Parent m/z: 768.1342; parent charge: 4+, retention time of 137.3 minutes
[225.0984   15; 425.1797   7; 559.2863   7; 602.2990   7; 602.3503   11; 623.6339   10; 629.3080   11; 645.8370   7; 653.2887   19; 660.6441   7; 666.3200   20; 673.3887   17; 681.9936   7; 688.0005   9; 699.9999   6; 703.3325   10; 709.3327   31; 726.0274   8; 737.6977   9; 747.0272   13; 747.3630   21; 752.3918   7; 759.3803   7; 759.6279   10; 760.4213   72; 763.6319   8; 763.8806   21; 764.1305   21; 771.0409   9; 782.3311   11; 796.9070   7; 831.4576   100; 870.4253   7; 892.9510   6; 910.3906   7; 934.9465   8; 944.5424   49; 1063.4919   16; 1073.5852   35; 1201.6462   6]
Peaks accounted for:
602.35  y5
673.39  y6 +A
760.42  y7 +S
831.46  y8 +A
944.54  y9 +L
1073.59  y10 +E
1201.65  y11 +Q
225.10  b2 +HS
425.18  b4 +AE
653.29  b6 +LD
782.33  b7 +E
910.39  b8 +Q
796.91  b14++
870.43  b15++ +M[+15.9949]
934.95  b16++ +E
623.63  b16+++
666.32  b17+++ +Q
1063.49  b18++ +E
709.33  b18+++
747.03  b19+++ +L
763.63  parent-H2O++++
763.88  parent-NH3++++
747.36  b19+++ 13C
764.13  parent-NH3++++ 13C
Possible identities:
#1 HSAELDEQNKKIQAM[+15.9949]EQELASANDLLK (99%)
Molecular formula: C128H213N37O48S
Monoisotopic mass: 3068.5084 Da
Error: -0.2 ppm
Intensity explained: 81%
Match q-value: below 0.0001
Precursor neutral mass: 3068.508 Da

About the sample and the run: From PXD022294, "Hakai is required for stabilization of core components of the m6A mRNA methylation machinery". Sampled organism(s): Drosophila melanogaster. The sample: strain: S2R+; material: cells; genotype: control knockdown (lacZ dsRNA). Digest: trypsin. Mass spectrometer Q Exactive Plus, fragmentation HCD.